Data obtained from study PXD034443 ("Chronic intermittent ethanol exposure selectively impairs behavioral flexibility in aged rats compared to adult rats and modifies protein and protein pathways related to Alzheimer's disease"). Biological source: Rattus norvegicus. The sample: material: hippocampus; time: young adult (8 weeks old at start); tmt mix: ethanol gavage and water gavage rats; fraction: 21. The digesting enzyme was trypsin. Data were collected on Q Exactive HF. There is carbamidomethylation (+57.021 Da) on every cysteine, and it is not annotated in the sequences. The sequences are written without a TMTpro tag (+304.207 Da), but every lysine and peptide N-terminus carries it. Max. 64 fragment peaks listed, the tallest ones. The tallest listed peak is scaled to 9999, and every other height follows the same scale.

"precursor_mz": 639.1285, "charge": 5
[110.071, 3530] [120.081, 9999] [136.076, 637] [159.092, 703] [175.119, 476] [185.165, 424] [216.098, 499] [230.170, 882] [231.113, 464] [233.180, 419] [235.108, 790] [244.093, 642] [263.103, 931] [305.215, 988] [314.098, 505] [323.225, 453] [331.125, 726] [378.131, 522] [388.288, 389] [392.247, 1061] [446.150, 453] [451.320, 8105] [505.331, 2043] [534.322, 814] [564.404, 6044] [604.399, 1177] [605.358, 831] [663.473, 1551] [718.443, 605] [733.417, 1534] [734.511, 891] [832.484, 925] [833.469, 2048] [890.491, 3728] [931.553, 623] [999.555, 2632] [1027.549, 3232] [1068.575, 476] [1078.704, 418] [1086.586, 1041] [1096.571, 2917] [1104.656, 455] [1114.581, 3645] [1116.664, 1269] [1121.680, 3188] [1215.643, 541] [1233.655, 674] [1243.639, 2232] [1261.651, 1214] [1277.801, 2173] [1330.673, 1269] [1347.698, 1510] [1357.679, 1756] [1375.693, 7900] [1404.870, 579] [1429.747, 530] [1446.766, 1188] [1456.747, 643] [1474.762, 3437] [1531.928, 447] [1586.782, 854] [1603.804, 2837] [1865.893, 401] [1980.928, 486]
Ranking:
- SIVNN(deam)GHSFNVEFDDSQDFAVLK | almost certain
Modifications: deamidation on N5 | Elemental formula: C130[13C]14H217N31[15N]4O46 | Monoisotopic mass: 3190.6068 Da | Explained intensity: 80% | Protein: Carbonic anhydrase 2 (Ca2, P27139) | Organism: Rattus norvegicus
Explained peaks: 120.081: immonium F | 451.320: y1 | 1375.693: b10 | 564.404: y2 | 890.491: b6 | 1114.581: b8 | 110.071: immonium H | 1474.762: b11 | 1027.549: b7 | 1096.571: b8-H2O | 1603.804: b12 | 999.555: a7 | 1243.639: b9-H2O | 833.469: b5 | 505.331: b2 | 1357.679: b10-H2O | 663.473: y3 | 1347.698: a10 | 1261.651: b9 | 1446.766: a11 | 604.399: b3 | 392.247: b1 | 1086.586: a8 | 305.215: cleaved tag | 263.103: internal FD | 734.511: y4 | 1586.782: b12-NH3 | 235.108: internal SF | 331.125: internal DSQ | 1233.655: a9 | 1456.747: b11-H2O | 244.093: internal QD | 718.443: b4 | 378.131: internal FDD | 216.098: internal SQ | 1980.928: b15 | 446.150: internal DDSQ | 1865.893: b14